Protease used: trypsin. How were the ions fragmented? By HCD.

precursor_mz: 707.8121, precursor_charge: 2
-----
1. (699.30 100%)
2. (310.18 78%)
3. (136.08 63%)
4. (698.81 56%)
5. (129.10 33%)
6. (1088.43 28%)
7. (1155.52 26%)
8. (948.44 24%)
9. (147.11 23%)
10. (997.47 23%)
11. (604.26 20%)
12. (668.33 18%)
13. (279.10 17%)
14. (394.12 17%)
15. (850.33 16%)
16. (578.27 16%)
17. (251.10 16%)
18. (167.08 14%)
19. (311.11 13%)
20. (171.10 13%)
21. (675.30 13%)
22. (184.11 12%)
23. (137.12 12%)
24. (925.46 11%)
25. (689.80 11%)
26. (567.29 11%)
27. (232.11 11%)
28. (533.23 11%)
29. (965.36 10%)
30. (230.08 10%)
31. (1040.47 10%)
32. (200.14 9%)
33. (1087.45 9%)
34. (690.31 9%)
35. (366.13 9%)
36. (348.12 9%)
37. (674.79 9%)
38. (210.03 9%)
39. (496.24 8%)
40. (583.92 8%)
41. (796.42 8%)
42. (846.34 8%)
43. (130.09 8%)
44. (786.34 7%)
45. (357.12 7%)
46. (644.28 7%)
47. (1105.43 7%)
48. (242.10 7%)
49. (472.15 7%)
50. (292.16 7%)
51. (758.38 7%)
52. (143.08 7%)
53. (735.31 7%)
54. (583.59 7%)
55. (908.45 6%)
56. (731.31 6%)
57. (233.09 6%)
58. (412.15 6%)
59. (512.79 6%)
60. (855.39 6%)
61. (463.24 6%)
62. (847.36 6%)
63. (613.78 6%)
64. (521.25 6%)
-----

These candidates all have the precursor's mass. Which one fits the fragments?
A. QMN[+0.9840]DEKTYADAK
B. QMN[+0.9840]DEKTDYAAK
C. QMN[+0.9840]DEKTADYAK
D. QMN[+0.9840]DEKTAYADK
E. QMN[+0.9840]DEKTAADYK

(E)
Matched ions (b and y): 9 for A, 9 for B, 10 for C, 10 for D and 12 for E.

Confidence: 99%
Fragment matches: {"129.10": "y(1)-H2O", "130.09": "y(1)-NH3", "136.08": "immonium Y", "143.08": "internal AA", "147.11": "y(1)", "232.11": "a(2)", "242.10": "b(2)-H2O", "251.10": "internal DY-CO", "279.10": "internal DY", "292.16": "y(2)-H2O", "310.18": "y(2)", "357.12": "b(3)-H2O", "463.24": "y(8)^2", "472.15": "b(4)-H2O", "496.24": "y(4)", "567.29": "y(5)", "578.27": "y(10)^2", "668.33": "y(6)", "698.81": "precursor-H2O^2", "699.30": "precursor-NH3^2", "796.42": "y(7)", "908.45": "y(8)-NH3", "925.46": "y(8)", "1040.47": "y(9)", "1087.45": "b(10)-H2O", "1088.43": "b(10)-NH3", "1105.43": "b(10)", "1155.52": "y(10)"}